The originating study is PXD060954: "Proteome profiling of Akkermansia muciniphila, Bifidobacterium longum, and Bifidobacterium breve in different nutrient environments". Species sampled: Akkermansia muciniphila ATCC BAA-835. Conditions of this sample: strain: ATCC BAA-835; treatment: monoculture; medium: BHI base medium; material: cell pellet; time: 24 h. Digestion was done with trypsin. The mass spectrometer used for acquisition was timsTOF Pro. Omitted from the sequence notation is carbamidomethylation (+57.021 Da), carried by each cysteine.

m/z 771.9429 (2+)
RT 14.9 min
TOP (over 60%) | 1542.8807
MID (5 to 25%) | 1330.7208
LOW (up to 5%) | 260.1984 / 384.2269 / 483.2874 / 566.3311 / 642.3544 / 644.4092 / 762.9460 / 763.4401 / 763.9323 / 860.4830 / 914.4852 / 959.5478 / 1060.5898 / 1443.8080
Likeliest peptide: VIGNVTVTDRVELK, probability 99%
Modifications: none | Molecular formula: C67H119N19O22 | Monoisotopic mass: 1541.8777 Da | Precursor mass error: -4.2 ppm | Cleavages seen: 8 of 13 | Protein: Polymer-forming cytoskeletal protein (Amuc_1454, B2UL03)
Fragment ions:
260.1984	y2
644.4092	y5
860.4830	y7
959.5478	y8
1060.5898	y9
1330.7208	y12
1443.8080	y13
384.2269	b4
483.2874	b5
642.3544	b12^2+
566.3311	b6-H2O
762.9460	parent-H2O^2+
763.4401	parent-NH3^2+
1542.8807	parent